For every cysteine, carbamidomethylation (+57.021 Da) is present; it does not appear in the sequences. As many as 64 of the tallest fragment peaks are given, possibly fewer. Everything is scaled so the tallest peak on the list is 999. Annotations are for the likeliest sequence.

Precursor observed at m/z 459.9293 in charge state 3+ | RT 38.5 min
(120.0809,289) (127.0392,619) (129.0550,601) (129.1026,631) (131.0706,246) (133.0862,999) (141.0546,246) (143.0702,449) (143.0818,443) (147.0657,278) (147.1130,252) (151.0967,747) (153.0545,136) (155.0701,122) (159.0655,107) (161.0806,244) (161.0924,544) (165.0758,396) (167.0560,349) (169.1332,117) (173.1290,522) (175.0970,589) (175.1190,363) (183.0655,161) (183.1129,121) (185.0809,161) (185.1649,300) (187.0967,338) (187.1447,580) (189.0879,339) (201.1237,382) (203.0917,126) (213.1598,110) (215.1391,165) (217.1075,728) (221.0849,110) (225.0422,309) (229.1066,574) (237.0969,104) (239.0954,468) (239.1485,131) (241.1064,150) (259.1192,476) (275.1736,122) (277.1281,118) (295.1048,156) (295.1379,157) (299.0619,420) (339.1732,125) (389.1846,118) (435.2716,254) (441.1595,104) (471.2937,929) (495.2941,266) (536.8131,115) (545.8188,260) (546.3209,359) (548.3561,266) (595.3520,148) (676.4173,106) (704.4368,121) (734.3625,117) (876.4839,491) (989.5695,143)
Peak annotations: 147.11 y1; 275.17 y2; 471.29 y4; 989.57 y8; 495.29 y8²⁺; 545.82 y9²⁺; 595.35 y10²⁺; 189.09 b2; 129.10 y1-H2O; 536.81 y9-H2O²⁺; 161.09 a2
Candidate peptides: {"STVTLSW[Trp->Kynurenin]KPVQK": "90%"}
Molecular formula: C62H104N16O19 | Calculated monoisotopic mass: 1376.7664 Da | Precursor error: -0.2 ppm | Intensity explained: 19% | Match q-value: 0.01

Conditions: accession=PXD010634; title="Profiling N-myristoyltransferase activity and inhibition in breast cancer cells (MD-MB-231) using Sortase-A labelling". Sample origin: Homo sapiens. The sample: strain: MDA-MB-231; material: cell lysate; treatment: IMP-1088 (NMT inhibitor); dose: 100 nM; time: 24 h; medium: low-glucose DMEM with 10% FBS; extract: no SrtA control, biotin peptide enrichment. The enzyme used for digestion was trypsin. The peptide ions were fragmented by HCD; the mass spectrometer was Q Exactive.